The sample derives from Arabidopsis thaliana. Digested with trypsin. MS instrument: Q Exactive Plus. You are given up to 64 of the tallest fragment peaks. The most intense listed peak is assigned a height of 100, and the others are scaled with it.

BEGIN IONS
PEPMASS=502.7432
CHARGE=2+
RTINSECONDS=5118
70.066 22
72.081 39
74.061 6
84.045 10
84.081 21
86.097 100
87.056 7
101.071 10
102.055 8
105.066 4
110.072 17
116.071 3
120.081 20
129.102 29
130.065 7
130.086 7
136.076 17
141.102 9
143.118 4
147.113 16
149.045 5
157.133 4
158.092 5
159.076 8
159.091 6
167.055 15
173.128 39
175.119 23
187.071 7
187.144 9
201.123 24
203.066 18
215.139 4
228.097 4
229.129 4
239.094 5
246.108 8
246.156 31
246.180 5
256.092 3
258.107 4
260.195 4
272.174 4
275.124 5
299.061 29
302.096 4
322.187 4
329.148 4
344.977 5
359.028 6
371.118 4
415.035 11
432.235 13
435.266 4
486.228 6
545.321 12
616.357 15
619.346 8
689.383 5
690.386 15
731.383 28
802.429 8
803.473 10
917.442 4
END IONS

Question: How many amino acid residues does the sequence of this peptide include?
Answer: Residue count: 9.

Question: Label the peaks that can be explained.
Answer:
ion	m/z
Imm-L/I	86.10
y1-NH3	158.09
Imm-W	159.09
y1	175.12
b2	203.07
y2-NH3	229.13
a3	246.11
y2	246.16
b3-H2O	256.09
int ADA	258.11
int N[Deamidated]AD	302.10
b4-H2O	371.12
y3	432.24
y4	545.32
y5	616.36
y6	731.38
y8	917.44

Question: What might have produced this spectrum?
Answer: SN[Deamidated]ADALWAR (99%)

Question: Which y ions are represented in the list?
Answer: y1, y2, y3, y4, y5, y6 and y8.

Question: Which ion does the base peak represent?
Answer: mz=86.097; ion=Imm-L/I; description=the immonium ion of leucine or isoleucine